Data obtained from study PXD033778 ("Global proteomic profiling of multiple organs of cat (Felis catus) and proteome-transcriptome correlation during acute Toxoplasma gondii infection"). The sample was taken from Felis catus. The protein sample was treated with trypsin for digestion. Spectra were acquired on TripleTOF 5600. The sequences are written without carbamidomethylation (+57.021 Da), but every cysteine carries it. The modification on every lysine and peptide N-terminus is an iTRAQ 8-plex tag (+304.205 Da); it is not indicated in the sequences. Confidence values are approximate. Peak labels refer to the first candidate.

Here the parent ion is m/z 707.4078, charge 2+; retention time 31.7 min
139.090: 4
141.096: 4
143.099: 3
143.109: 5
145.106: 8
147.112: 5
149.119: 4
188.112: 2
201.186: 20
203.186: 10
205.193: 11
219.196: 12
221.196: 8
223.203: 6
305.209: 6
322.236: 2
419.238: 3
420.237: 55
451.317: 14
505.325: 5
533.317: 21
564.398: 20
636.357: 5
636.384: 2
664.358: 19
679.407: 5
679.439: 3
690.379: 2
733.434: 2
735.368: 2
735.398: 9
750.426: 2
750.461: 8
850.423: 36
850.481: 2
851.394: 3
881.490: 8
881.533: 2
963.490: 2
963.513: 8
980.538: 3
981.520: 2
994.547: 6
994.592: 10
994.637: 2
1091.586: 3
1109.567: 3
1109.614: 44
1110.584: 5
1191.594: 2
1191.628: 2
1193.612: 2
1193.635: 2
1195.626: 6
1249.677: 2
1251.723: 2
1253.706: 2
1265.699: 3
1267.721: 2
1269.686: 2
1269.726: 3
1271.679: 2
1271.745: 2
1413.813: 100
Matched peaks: 451.317: y1, 564.398: y2, 679.439: y3, 750.461: y4, 881.490: y5, 994.592: y6, 420.237: b1, 533.317: b2, 664.358: b3, 735.398: b4, 850.423: b5, 963.513: b6, 733.434: y4-NH3, 505.325: a2, 636.357: a3, 1413.813: precursor, 305.209: cleaved tag
Proposed sequence: DLMADLK
Confidence: very high, 99%
Calculated mass: 1412.8159 Da
Bond coverage: 6 of 6
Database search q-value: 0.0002
Source protein: Annexin (ANXA6, A0ABI7Y8N5)
Protein's organism: Felis catus
Neutral mass: 1412.801 Da
Residues whose order the peaks leave open: none